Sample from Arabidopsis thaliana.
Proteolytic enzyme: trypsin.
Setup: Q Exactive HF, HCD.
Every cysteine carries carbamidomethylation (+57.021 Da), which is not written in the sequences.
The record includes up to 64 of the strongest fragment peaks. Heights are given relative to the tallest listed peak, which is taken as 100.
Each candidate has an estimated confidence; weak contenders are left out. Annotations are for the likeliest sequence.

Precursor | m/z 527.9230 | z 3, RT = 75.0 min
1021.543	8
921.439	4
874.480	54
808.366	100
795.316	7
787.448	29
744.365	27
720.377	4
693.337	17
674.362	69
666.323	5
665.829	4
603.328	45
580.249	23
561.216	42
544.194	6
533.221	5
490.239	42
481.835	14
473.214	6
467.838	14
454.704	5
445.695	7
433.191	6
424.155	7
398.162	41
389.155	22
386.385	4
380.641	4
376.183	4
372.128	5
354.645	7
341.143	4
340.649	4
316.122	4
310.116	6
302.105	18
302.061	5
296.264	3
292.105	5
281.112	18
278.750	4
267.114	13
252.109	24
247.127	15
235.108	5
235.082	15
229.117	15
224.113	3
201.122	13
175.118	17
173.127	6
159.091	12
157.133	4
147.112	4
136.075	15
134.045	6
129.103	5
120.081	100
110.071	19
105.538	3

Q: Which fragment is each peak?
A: y1 +R = 175.118; y3 +WE = 490.239; y4 +L = 603.328; y5 +A = 674.362; y6 +L = 787.448; y7 +S = 874.480; y8 +F = 1021.543; y11++ +GDH = 665.829; b2 +NH = 252.109; b4 +GD = 424.155; b5 +H = 561.216; b5++ = 281.112; b6++ +F = 354.645; b7 +S = 795.316; b7++ = 398.162; b8++ +L = 454.704; y3-NH3 = 473.214; b2-NH3 = 235.082; b3-NH3 = 292.105; b5-NH3 = 544.194; b7-H2O++ = 389.155; b8-H2O++ = 445.695; a2 = 224.113; a5 = 533.221; int SL-CO = 173.127; int SL = 201.122; int FS = 235.108; int HGD = 310.116; imm. H = 110.071; imm. F = 120.081; imm. W = 159.091

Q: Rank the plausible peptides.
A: NHGDHFSLALWER (prob. 99%)

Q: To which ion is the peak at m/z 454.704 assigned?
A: The annotation at m/z 454.704 is b8++, which stands for the first 8 residues (NHGDHFSL), charge 2+.

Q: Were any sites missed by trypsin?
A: Missed sites: 0.

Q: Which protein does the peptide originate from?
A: Brefeldin A-inhibited guanine nucleotide-exchange protein 3 (BIG3, Q9LPC5), residues 1363 to 1375; the same sequence is also encoded elsewhere (other genes: 2).